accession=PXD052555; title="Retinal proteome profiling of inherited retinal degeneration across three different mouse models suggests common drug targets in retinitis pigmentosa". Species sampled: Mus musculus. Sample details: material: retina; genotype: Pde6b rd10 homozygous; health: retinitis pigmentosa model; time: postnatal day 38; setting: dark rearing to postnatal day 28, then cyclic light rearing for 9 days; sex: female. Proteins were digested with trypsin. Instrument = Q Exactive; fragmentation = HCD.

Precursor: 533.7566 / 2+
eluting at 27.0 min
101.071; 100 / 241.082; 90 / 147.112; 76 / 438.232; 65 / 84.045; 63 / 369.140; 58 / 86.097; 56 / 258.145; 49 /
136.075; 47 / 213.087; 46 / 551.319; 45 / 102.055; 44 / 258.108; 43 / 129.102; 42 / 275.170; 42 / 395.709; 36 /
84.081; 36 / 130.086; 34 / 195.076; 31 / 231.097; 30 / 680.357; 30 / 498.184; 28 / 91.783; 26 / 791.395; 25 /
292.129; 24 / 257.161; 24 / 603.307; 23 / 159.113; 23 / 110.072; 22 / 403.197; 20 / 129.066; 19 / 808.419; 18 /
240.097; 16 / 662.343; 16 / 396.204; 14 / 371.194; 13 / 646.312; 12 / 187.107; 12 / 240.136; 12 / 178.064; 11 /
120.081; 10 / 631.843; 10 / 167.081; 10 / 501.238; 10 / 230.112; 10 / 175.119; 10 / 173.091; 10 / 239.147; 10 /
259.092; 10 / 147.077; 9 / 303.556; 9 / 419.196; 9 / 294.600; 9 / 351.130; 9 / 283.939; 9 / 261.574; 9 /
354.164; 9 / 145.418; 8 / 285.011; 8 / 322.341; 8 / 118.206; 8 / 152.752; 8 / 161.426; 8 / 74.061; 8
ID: EEQELYQK
Confidence in the match: 99%
Elemental formula: C46H71N11O18
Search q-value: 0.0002
Neutral mass: 1065.499 Da
Residues the ladder does not order: none
Explained peaks: imm. E-H2O at 84.045, imm. K-NH3 at 84.081, imm. L/I at 86.097, imm. Q at 101.071, a1 at 102.055, y1-H2O at 129.102, y1-NH3 at 130.086, imm. Y at 136.075, y1 at 147.112, EQ-CO internal at 230.112, a2 at 231.097, EQ-H2O internal at 240.097, b2-H2O at 241.082, y2-H2O at 257.161, EQ internal at 258.108, y2-NH3 at 258.145, b2 at 259.092, y2 at 275.170, YQ internal at 292.129, b3-H2O at 369.140, QEL internal at 371.194, y6-H2O 2+ at 395.709, y6-NH3 2+ at 396.204, y3 at 438.232, b4-H2O at 498.184, y4 at 551.319, y5-H2O at 662.343, y5 at 680.357, y6-NH3 at 791.395, y6 at 808.419